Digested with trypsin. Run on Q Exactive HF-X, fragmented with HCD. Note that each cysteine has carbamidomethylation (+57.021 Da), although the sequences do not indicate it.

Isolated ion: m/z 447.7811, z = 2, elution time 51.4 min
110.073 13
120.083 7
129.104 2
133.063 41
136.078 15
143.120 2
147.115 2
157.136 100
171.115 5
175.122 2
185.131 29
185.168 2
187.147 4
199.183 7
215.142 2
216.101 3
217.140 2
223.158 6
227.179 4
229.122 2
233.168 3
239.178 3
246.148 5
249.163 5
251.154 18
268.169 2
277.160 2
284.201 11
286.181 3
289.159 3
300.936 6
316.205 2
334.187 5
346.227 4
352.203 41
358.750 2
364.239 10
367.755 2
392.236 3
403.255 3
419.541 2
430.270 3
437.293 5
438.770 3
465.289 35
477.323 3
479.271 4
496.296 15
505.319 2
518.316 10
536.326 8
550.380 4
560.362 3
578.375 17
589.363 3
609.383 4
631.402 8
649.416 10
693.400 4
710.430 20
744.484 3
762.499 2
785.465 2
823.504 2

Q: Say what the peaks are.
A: imm(H) 110.073 | y1 133.063 | a2 157.136 | b2 185.131 | LT-28 internal 187.147 | IL-28 internal 199.183 | LT internal 215.142 | IH-28 internal 223.158 | IL internal 227.179 | y2-17 229.122 | y2 246.148 | IH internal 251.154 | b3-18 268.169 | b3 286.181 | b6-18^2+ 316.205 | TIH internal 352.203 | IHI internal 364.239 | y7-18^2+ 403.255 | precursor-18^2+ 438.770 | LTIH internal 465.289 | IHIL internal 477.323 | y4-17 479.271 | y4 496.296 | b5-18 518.316 | b5 536.326 | y5 609.383 | b6-18 631.402 | b6 649.416 | y6-17 693.400 | y6 710.430 | b7-18 744.484 | b7 762.499

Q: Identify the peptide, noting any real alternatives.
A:
1) ALTIHILN (0.99)

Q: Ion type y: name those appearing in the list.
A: y1, y2, y4, y5 and y6.